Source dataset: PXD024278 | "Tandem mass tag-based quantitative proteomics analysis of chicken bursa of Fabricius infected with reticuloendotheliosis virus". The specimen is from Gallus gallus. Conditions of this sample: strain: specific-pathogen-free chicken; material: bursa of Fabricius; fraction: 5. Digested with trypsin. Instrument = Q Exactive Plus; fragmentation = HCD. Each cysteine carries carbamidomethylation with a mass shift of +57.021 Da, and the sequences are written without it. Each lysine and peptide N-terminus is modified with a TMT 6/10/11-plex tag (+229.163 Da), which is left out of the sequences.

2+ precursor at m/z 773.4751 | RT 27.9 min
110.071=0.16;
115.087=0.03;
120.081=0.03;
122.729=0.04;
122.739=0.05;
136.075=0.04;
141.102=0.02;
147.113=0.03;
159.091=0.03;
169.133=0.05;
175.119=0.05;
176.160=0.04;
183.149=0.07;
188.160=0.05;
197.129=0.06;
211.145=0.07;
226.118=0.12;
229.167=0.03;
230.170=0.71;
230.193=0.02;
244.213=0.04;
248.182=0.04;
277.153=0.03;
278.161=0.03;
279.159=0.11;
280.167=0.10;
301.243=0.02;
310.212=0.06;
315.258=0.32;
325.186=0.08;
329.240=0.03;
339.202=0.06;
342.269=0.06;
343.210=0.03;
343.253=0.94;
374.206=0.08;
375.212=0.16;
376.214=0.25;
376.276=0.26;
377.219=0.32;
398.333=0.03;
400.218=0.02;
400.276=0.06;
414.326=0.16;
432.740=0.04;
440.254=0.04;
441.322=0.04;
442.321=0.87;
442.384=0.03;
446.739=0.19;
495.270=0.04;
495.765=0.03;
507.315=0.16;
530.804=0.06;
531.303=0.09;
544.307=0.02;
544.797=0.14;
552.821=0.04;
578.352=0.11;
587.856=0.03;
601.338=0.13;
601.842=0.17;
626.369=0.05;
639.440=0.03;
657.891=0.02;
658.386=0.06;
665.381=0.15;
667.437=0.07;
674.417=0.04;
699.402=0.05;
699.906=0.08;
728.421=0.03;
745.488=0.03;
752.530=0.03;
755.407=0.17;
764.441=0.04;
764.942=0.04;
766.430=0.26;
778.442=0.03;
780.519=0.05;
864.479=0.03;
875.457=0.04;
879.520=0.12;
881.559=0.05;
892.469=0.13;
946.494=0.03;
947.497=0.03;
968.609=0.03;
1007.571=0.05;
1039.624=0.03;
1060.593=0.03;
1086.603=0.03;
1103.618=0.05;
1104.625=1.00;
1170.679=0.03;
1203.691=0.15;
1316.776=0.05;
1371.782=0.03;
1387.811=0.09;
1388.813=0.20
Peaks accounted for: {"376.276": "y1", "507.315": "y2", "578.352": "y3", "665.381": "y4", "766.430": "y5", "879.520": "y6", "440.254": "y6++", "1007.571": "y7", "1104.625": "y8", "552.821": "y8++", "1203.691": "y9", "343.253": "b1", "442.321": "b2", "667.437": "b4", "780.519": "b5", "881.559": "b6", "968.609": "b7", "1039.624": "b8", "1170.679": "b9", "375.212": "y5-NH3++", "1086.603": "y8-H2O", "544.307": "y8-NH3++", "315.258": "a1", "414.326": "a2", "639.440": "a4", "169.133": "VP-CO internal", "197.129": "VP internal", "226.118": "PQ internal", "325.186": "VPQ internal", "339.202": "PQI internal", "230.170": "whole tag"}
Candidates:
1. IVPQITSAMK - confident
Molecular formula: C64[13C]8H126N14[15N]2O18S; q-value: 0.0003; Measured neutral mass: 1544.936 Da